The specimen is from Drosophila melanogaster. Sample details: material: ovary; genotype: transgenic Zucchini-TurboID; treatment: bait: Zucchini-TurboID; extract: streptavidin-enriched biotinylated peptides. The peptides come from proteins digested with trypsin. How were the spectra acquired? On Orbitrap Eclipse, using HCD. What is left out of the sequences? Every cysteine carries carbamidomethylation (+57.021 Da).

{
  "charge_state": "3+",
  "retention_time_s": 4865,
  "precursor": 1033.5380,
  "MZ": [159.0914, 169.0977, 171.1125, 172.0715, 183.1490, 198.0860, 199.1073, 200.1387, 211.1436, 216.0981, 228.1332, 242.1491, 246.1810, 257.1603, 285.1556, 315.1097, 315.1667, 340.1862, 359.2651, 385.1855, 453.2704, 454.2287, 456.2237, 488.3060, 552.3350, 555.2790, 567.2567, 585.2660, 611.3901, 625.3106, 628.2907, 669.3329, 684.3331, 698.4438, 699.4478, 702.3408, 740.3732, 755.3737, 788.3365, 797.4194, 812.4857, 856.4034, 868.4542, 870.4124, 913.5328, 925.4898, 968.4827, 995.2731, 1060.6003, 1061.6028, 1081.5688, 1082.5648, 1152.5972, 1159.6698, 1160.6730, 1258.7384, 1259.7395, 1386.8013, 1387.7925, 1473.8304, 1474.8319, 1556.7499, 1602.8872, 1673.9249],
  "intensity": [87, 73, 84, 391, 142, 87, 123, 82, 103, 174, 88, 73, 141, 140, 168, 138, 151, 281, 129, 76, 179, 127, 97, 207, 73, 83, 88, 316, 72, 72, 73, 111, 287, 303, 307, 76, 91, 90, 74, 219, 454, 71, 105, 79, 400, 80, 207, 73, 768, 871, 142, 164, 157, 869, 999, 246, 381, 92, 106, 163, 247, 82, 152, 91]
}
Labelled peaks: 246.1810 = y2+; 359.2651 = y3+; 488.3060 = y4+; 698.4438 = y6+; 812.4857 = y7+; 913.5328 = y8+; 1060.6003 = y9+; 1159.6698 = y10+; 1258.7384 = y11+; 1386.8013 = y12+; 1473.8304 = y13+; 172.0715 = b2+; 285.1556 = b3+; 669.3329 = b6+; 740.3732 = b7+; 968.4827 = b9+; 1081.5688 = b10+; 1152.5972 = b11+; 257.1603 = a3+; 171.1125 = int(PT-CO); 183.1490 = int(IP-CO); 198.0860 = int(SQ-H2O); 199.1073 = int(PT); 200.1387 = int(NI-CO); 211.1436 = int(IP); 216.0981 = int(SQ); 228.1332 = int(NI); 242.1491 = int(LAG); 315.1667 = int(SQV); 340.1862 = int(PLE); 385.1855 = int(PTW); 453.2704 = int(PLEI); 454.2287 = int(NPLE); 456.2237 = int(PTWA); 552.3350 = int(PLEIV); 585.2660 = int(PTWAE); 684.3331 = int(PTWAEV); 159.0914 = imm. W; 1061.6028 = y9+ isotope; 1082.5648 = b10+ isotope; 1160.6730 = y10+ isotope; 1259.7395 = y11+ isotope; 1474.8319 = y13+ isotope
Peptide: GNIPTWAEVLAGGCAGASQVVFTNPLEIVK
Certainty: very high, 99%
Also possible: nothing close
PTMs: only the fixed ones
Elemental formula: C139H220N36O42S
Theoretical neutral mass: 3097.5907 Da
Matched intensity: 83%
Cleavages seen: 18 of 29
Observed mass: 3097.592 Da